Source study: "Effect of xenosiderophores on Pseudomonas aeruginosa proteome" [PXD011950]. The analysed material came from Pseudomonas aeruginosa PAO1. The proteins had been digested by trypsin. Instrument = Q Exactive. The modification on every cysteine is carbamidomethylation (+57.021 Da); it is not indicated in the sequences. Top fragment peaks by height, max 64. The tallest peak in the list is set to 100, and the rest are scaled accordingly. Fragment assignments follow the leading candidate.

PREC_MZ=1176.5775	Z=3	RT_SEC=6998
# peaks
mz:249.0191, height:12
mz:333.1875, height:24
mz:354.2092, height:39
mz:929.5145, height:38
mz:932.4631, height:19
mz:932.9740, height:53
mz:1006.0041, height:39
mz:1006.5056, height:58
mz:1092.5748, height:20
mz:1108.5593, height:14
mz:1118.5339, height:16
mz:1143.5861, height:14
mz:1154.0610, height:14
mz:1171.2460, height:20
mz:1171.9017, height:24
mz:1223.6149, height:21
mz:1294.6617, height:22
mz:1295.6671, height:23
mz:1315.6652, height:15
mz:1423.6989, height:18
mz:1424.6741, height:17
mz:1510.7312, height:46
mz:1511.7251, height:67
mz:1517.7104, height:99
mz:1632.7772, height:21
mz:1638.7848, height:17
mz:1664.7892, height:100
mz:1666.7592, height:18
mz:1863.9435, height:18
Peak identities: 333.19 [y3]; 929.51 [y8]; 932.46 [y16^2]; 1006.00 [y17^2]; 1006.51 [y17^2 iso1]; 1092.57 [y9]; 1143.59 [b10]; 1223.61 [y10]; 1294.66 [y11]; 1295.67 [y11 iso1]; 1315.67 [b12]; 1423.70 [y12]; 1510.73 [y13]; 1511.73 [y13 iso1]; 1517.71 [b14]; 1664.79 [b15]; 1863.94 [y16]
Shortlist:
- AIEDRPANLYTASDFPQKSEAMYQNQLLASR (confidence 0.90)
Error: -1.2 ppm; Matched intensity: 71%; Bonds covered: 11 of 30; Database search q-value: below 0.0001; Source protein: Pyocin protein (PA3866, Q9HXE0); Species: Pseudomonas aeruginosa; Order not shown by the fragments: A1-Y10, T11-A12, S13-D14, P16-K18, Q24-L28, A29-R31